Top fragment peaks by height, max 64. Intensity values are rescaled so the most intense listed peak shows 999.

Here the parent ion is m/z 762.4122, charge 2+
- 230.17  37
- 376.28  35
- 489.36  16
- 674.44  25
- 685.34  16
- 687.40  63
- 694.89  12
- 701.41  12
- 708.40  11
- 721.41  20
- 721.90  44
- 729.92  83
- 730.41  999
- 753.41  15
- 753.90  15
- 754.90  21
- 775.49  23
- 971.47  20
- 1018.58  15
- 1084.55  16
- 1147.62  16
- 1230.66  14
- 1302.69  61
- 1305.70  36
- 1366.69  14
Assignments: 230.17 is whole tag, 376.28 is y1, 489.36 is y2, 674.44 is y4, 685.34 is b4-CH4SO, 730.41 is prec-CH4SO++, 753.41 is prec-H2O++, 753.90 is prec-NH3++, 775.49 is y5, 971.47 is b7-CH4SO, 1018.58 is y7, 1084.55 is b8-CH4SO, 1147.62 is y8
Ranked matches:
- (tmt)-M(ox)ENETGQIK(tmt) [90%]
Modifications: a TMT 6/10/11-plex tag on the N-terminus, oxidation on M1 and a TMT 6/10/11-plex tag on K9 | Error: +2.1 ppm | Share of listed intensity explained: 76% | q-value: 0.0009 | Source protein: KOW domain-containing protein (CHLRE_16g652550v5, A8J9D9) | Precursor neutral mass: 1522.810 Da

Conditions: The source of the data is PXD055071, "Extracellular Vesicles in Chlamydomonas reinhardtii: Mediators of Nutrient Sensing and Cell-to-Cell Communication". Species: Chlamydomonas reinhardtii. Sample details: material: extracellular vesicles from culture medium. Proteins were subjected to digestion with trypsin. Spectra were recorded on Orbitrap Fusion using HCD fragmentation.